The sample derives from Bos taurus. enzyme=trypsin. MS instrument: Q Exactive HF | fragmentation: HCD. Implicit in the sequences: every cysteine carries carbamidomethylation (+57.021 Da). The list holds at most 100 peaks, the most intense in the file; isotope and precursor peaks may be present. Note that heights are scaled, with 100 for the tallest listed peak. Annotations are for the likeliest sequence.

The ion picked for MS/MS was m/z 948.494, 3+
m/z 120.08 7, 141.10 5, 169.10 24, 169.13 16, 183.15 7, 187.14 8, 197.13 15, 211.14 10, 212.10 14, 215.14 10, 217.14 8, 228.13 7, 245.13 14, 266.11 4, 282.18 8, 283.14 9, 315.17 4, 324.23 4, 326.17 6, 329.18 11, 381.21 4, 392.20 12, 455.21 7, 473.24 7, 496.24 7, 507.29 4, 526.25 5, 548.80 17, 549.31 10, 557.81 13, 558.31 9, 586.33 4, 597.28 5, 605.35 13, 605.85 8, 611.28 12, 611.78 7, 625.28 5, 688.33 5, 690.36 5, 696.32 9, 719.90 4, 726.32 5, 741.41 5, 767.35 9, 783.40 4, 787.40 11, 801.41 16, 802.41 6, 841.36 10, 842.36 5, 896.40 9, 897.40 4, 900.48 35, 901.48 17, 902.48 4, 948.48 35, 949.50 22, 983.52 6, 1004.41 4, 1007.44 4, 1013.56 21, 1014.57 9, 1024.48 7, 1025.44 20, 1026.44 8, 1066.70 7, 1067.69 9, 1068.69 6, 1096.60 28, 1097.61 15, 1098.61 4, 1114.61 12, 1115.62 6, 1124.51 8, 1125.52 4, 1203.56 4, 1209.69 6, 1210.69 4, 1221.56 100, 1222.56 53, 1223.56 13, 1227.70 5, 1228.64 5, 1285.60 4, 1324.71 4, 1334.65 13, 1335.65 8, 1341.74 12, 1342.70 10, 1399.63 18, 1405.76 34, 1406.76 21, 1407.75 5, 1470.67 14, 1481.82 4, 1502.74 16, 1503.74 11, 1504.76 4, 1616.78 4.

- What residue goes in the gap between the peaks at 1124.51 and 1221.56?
  The gap equals 97.05 and corresponds to proline (P), which has a residue mass of 97.05.

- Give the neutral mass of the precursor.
  Using (m/z − 1.00728) × 3, the mass is 2842.460 Da.

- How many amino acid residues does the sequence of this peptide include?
  Length: 26 residues.

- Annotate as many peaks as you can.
  381.21	y3 +YAK
496.24	y4 +D
625.28	y5 +E
696.32	y6 +A
767.35	y7 +A
896.40	y8 +E
1025.44	y9 +E
1124.51	y10 +V
1221.56	y11 +P
611.28	y11²⁺
1334.65	y12 +L
1502.74	y14 +PA
1616.78	y15 +N
211.14	b2 +LP
324.23	b3 +I
586.33	b5 +FD
801.41	b7 +SQ
900.48	b8 +V
1013.56	b9 +I
1114.61	b10 +T
1227.70	b11 +I
1341.74	b12 +N
1007.44	y9-H2O
1203.56	y11-H2O
783.40	b7-H2O
1096.60	b10-H2O
1209.69	b11-H2O
1324.71	b12-NH3
183.15	a2
141.10	int PA-CO
169.10	int PA
169.13	int PV-CO
187.14	int IT-CO
197.13	int PV
212.10	int NP
215.14	int IT
228.13	int QV
282.18	int PAL
283.14	int NPA
326.17	int PVE
329.18	int TIN
455.21	int PVEE
473.24	int PIFD
526.25	int PVEEA
597.28	int PVEEAA
688.33	int PIFDSQ
120.08	imm(F)
611.78	y11²⁺ iso1
802.41	b7 iso1
897.40	y8 iso1
901.48	b8 iso1
902.48	b8 iso2
1014.57	b9 iso1
1026.44	y9 iso1
1097.61	b10-H2O iso1
1098.61	b10-H2O iso2
1115.62	b10 iso1
1125.52	y10 iso1
1210.69	b11-H2O iso1
1222.56	y11 iso1
1223.56	y11 iso2
1335.65	y12 iso1
1503.74	y14 iso1

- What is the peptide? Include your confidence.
  LPIFDSQVITINPALPVEEAAEDYAK
ID confidence: firm
Other contenders: none found
Further peaks fit a co-eluting peptide: GGSLLAGGGGFGGGSLYGGGGSR (2+, m/z 949.46): b4 315.17, y12 1024.48, y15 1285.60, y17 1399.63, y18 1470.67